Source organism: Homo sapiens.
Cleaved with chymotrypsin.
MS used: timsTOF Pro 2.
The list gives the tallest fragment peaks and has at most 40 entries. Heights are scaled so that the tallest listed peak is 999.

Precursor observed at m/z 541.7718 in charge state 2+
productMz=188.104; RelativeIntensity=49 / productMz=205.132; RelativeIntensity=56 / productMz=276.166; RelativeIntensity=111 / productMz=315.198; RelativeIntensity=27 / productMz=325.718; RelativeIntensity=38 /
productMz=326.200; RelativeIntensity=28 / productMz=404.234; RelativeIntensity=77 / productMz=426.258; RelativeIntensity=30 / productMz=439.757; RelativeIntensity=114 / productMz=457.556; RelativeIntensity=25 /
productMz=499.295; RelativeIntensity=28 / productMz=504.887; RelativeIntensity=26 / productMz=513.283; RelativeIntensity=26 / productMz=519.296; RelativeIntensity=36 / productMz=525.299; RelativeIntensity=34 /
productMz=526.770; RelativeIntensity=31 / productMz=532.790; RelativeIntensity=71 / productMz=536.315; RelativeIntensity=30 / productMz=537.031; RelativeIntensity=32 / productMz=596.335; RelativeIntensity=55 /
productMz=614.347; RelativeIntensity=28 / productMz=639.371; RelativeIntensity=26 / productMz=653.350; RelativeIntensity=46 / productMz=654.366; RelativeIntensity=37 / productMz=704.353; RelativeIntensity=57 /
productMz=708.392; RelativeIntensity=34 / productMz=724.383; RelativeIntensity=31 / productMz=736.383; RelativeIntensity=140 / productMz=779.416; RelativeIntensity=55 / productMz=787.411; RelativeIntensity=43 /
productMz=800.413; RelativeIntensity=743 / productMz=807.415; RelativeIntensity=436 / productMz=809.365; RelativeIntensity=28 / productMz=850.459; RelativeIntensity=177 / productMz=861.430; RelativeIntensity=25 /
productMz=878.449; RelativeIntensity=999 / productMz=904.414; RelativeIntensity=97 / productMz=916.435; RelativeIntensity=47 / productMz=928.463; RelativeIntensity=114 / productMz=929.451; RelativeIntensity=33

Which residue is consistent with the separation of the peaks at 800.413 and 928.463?
The residue matching the gap of 128.050 is glutamine (Q), residue mass 128.059.

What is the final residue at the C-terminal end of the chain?
Tryptophan, W.

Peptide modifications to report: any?
No, there is none to report.

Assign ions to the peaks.
| m/z | ion |
|---|---|
| 800.413 | y7 |
| 928.463 | y8 +Q |
| 513.283 | y9++ +P |
| 536.315 | b5 |
| 736.383 | b7 +AE |
| 807.415 | b8 +A |
| 878.449 | b9 +A |
| 861.430 | b9-NH3 |
| 708.392 | a7 |
| 779.416 | a8 |
| 850.459 | a9 |
| 532.790 | p-H2O++ |
| 929.451 | y8 isotope |

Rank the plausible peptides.
GPQPRAEAAW, probability 0.99

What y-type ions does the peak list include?
y7, y8 and y9.